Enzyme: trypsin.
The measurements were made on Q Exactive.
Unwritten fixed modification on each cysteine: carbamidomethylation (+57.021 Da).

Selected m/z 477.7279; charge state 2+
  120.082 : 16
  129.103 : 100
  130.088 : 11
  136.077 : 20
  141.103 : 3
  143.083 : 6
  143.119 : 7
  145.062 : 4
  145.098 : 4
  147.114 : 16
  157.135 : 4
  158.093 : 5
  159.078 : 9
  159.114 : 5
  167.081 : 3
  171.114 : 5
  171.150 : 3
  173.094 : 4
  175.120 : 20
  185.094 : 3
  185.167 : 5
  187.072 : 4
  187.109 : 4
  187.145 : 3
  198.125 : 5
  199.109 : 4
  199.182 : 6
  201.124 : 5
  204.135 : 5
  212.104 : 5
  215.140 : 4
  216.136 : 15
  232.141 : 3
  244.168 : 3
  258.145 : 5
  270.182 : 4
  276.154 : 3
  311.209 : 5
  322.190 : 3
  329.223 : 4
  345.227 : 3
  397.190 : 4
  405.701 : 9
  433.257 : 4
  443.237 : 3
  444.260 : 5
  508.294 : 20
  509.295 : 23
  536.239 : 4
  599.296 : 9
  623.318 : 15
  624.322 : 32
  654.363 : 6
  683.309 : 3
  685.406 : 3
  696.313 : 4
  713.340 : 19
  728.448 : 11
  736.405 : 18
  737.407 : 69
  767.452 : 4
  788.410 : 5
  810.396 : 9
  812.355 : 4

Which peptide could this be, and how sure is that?
GSPNNYFR (98%)

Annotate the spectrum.
120.082 = F immonium; 136.077 = Y immonium; 145.062 = b2; 158.093 = y1-NH3; 175.120 = y1; 322.190 = y2; 397.190 = y6-NH3(2+); 405.701 = y6(2+); 599.296 = y4; 696.313 = y5-NH3; 713.340 = y5; 810.396 = y6